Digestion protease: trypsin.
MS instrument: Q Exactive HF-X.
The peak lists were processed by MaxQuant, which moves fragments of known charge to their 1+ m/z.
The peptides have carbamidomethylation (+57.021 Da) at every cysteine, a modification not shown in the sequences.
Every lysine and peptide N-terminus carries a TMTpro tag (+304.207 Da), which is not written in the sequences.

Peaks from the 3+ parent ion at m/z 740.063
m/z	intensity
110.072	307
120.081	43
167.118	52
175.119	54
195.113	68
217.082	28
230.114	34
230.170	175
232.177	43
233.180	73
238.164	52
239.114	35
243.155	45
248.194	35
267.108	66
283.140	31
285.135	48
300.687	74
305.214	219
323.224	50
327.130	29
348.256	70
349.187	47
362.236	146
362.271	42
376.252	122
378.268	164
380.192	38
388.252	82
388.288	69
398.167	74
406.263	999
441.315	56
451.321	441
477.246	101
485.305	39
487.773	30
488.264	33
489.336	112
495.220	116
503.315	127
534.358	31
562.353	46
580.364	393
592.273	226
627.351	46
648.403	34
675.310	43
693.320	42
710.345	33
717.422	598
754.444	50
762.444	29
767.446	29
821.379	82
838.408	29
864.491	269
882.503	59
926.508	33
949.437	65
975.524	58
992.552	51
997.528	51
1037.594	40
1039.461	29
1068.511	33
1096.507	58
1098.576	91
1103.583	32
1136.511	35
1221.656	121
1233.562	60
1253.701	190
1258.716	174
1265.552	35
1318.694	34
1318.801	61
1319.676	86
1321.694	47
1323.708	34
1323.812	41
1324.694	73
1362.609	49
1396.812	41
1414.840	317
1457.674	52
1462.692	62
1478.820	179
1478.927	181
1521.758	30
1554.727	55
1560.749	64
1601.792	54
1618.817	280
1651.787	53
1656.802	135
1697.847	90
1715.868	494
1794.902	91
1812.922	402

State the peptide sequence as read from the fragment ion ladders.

A precursor at m/z 740.063 with charge 3+ means a neutral mass of 2217.167 Da.

From the C-terminus, the y series, with water plus one proton (19.018) as its origin:
y1 451.321: +432.303 = K(+304.21)
y2 580.364: +129.043 = E
y3 717.422: +137.058 = H
y4 864.491: +147.069 = F
y5 992.552: +128.061 = Q
y7 1221.656: +229.104 = possibly Q + T (order not shown)
y? 1521.758: +300.102 = a gap, not read here
y? 1618.817: +97.059 = P
y? 1715.868: +97.051 = P
y? 1812.922: +97.054 = P
Taking the last y ion from MH+ leaves 405.25 = T with the terminal +304.21

b ladder from the N-terminus, baseline proton = 1.007:
b1 406.263: +405.256 = T with the terminal +304.21
b2 503.315: +97.052 = P
b? 754.444: +251.129 = a gap, not read here
b? 882.503: +128.059 = Q
b? 997.528: +115.025 = D
b? 1098.576: +101.048 = T

Between the cleavages of b 754.444 and y 1521.758, by the precursor mass: 57.02 = G
Between the cleavages of b 1098.576 and y 992.552, by the precursor mass: 128.05 = Q

TPPPGQDTQQFHEK, calculated mass 2217.168 Da, is the peptide that was matched.

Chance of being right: 99%
Ion assignments:
110.072	H immonium
120.081	F immonium
167.118	internal-PP-CO
195.113	internal-PP
217.082	internal-DT
230.114	internal-TQ
239.114	internal-HE-CO
267.108	internal-HE
283.140	internal-PGQ
285.135	internal-FH
305.214	whole tag
349.187	internal-PPPG
378.268	a1
380.192	internal-PPGQ
398.167	internal-PGQD
406.263	b1
451.321	y1
477.246	internal-PPPGQ
485.305	b2-H2O
487.773	y5-H2O++
488.264	y5-NH3++
495.220	internal-PPGQD
503.315	b2
562.353	y2-H2O
580.364	y2
592.273	internal-PPPGQD
717.422	y3
754.444	b5
864.491	y4
882.503	b6
975.524	y5-NH3
992.552	y5
997.528	b7
1098.576	b8
1103.583	y6-NH3
1221.656	y7
1521.758	y10
1601.792	y11-NH3
1618.817	y11
1697.847	y12-H2O
1715.868	y12
1794.902	y13-H2O
1812.922	y13